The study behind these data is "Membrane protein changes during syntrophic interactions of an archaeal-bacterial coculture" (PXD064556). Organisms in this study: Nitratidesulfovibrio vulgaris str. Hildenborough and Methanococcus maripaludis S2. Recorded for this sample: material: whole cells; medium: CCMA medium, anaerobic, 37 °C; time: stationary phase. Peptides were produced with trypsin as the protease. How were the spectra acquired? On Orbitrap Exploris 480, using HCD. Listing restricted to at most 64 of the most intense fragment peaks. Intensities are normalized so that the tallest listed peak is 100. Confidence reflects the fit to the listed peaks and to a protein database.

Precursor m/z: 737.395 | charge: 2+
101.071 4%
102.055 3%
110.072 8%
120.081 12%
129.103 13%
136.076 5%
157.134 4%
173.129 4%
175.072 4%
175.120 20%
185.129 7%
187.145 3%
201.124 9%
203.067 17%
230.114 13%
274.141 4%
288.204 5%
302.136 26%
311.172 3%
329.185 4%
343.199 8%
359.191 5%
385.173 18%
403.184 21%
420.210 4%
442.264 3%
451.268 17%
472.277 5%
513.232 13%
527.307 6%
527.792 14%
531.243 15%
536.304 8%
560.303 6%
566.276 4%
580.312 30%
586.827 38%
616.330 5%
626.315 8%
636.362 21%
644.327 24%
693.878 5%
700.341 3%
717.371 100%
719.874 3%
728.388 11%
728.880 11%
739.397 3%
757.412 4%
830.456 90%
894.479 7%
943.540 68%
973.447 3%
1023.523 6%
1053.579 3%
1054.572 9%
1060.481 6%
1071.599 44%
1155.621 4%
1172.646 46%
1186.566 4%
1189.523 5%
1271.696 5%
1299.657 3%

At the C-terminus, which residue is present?
R = arginine.

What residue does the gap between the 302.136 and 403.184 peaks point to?
The gap equals 101.048 and corresponds to threonine (T), which has a residue mass of 101.048.

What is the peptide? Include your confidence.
{"SDVTQLIHEYLR": 0.99}

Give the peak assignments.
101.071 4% Q immonium
102.055 3% E immonium
110.072 8% H immonium
120.081 12% none
129.103 13% none
136.076 5% Y immonium
157.134 4% none
173.129 4% internal VT-CO
175.072 4% a2
175.120 20% y1
185.129 7% none
187.145 3% none
201.124 9% internal VT
203.067 17% b2
230.114 13% internal TQ
274.141 4% a3
288.204 5% y2
302.136 26% b3
311.172 3% internal VTQ-H2O
329.185 4% internal VTQ
343.199 8% internal TQL
359.191 5% none
385.173 18% b4-H2O
403.184 21% b4
420.210 4% none
442.264 3% internal VTQL
451.268 17% y3
472.277 5% y7++
513.232 13% b5-H2O
527.307 6% none
527.792 14% y8-NH3++
531.243 15% b5
536.304 8% y8++
560.303 6% none
566.276 4% none
580.312 30% y4
586.827 38% y9++
616.330 5% a6
626.315 8% b6-H2O
636.362 21% y10++
644.327 24% b6
693.878 5% y11++
700.341 3% y5-NH3
717.371 100% y5
719.874 3% none
728.388 11% precursor-H2O++
728.880 11% precursor-NH3++
739.397 3% b7-H2O
757.412 4% b7
830.456 90% y6
894.479 7% b8
943.540 68% y7
973.447 3% none
1023.523 6% b9
1053.579 3% y8-H2O
1054.572 9% y8-NH3
1060.481 6% none
1071.599 44% y8
1155.621 4% y9-NH3
1172.646 46% y9
1186.566 4% none
1189.523 5% none
1271.696 5% none
1299.657 3% b11

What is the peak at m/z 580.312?
m/z 580.312 represents y4, namely the last 4 residues (EYLR), charge 1+.